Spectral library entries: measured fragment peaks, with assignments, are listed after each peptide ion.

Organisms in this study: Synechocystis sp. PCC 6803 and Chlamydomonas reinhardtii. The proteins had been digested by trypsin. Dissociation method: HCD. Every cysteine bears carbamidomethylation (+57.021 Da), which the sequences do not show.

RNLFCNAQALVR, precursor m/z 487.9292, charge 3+
* 226.275: 100%
* 120.080: 41% [imm(F)]
* 458.308: 25% [y(4)+]
* 531.303: 22% [b(4)+]
* 586.366: 19% [y(5)+]
* 175.118: 18% [y(1)+]
* 691.334: 14% [b(5)+]
* 805.376: 12% [b(6)+]
* 1449.872: 11%
* 133.043: 11% [imm(C(cam))]
* 384.234: 10% [b(3)+]
* 274.186: 9% [y(2)+]
* 777.390: 9%
* 657.400: 9% [y(6)+]
* 1443.560: 9%
* 452.991: 8%
* 217.674: 8%
* 985.532: 8%
* 183.212: 8%
* 138.049: 8%
* 136.075: 8%
* 549.806: 8%
* 122.108: 7%
* 172.745: 7%
* 134.864: 6%
Assignment confidence: high, 99%